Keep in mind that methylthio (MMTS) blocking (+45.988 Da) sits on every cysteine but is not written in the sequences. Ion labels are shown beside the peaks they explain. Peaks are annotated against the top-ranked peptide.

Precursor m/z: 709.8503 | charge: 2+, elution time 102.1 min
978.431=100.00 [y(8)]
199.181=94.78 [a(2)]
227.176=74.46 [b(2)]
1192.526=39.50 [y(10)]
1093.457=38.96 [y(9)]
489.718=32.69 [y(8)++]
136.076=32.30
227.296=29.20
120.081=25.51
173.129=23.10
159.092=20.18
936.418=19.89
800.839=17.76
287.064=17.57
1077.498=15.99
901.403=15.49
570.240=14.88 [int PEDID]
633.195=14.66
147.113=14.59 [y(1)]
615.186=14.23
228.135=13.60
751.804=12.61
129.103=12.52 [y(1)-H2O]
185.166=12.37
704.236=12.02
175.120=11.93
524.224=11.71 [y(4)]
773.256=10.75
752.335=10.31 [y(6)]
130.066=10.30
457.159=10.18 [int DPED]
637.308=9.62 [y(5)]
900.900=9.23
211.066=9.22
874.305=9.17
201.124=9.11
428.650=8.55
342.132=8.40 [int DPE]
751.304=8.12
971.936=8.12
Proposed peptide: LLVDPEDIDCLK
Estimated confidence: 0.99
Alternatives: none in contention
PTMs: only the fixed ones | Share of listed intensity explained: 55% | Precursor neutral mass: 1417.686 Da

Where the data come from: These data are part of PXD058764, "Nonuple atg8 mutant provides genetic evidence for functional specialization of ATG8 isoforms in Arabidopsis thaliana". The sample derives from Arabidopsis thaliana. Seedlings in ½ MS or nitrogen-free ½ MS overnight, 50 µM biotin 1 h; streptavidin pull-down, on-bead trypsin digestion; nanoLC C18 120 min gradient, Orbitrap Exploris 480 DDA with FAIMS (CV −45/−60/−75 V). Digestion was done with trypsin. Instrument and fragmentation method: Orbitrap Exploris 480, HCD.